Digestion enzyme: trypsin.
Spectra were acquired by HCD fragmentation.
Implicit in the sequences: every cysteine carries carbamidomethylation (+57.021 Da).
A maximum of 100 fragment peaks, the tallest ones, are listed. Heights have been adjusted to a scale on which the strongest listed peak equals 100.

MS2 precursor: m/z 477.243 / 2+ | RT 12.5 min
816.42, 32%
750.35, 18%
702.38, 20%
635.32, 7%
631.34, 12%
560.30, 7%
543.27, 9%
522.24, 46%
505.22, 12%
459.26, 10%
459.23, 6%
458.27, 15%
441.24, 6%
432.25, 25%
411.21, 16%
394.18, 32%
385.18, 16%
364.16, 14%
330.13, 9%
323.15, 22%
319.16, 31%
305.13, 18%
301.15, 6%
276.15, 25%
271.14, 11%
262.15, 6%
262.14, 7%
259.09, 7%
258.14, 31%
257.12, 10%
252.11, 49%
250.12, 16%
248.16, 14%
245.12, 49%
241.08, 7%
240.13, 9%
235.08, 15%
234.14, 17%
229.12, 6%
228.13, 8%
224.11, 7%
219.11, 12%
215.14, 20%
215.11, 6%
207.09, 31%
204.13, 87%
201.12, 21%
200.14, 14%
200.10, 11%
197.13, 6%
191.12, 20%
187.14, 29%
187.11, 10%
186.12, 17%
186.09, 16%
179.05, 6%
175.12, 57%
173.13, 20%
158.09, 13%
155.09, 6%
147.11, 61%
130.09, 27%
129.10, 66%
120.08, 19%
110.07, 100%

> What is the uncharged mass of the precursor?
Mass (neutral) 952.471 Da, computed as (m/z − 1.00728) × 2.

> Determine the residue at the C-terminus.
Lysine, written K.

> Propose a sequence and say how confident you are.
HNAAQIN(deam)GK
Posterior probability: 0.99

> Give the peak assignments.
110.07 -> imm(H), 204.13 -> y2, 129.10 -> y1-H2O, 147.11 -> y1, 252.11 -> b2, 522.24 -> b5, 394.18 -> b4, 816.42 -> y8, 319.16 -> y3, 130.09 -> y1-NH3, 432.25 -> y4, 323.15 -> b3, 201.12 -> int(IN(deam)-CO), 702.38 -> y7, 750.35 -> b7, 305.13 -> b3-H2O, 186.12 -> y2-H2O, 385.18 -> int(NAAQ), 186.09 -> int(NA), 235.08 -> b2-NH3, 158.09 -> int(NA-CO), 631.34 -> y6, 505.22 -> b5-NH3, 200.10 -> int(AQ), 271.14 -> int(AAQ), 257.12 -> int(NAA), 187.11 -> y2-NH3, 543.27 -> y5-NH3, 560.30 -> y5, 635.32 -> b6, 224.11 -> a2, 301.15 -> y3-H2O, 229.12 -> int(IN(deam))

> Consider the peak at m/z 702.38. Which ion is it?
mz=702.38; ion=y7; description=the last 7 residues (AAQINGK), charge 1+

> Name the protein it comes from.
PH-interacting protein (PHIP, Q8WWQ0), residues 1489 to 1497.

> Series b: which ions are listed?
b2, b3, b4, b5, b6 and b7.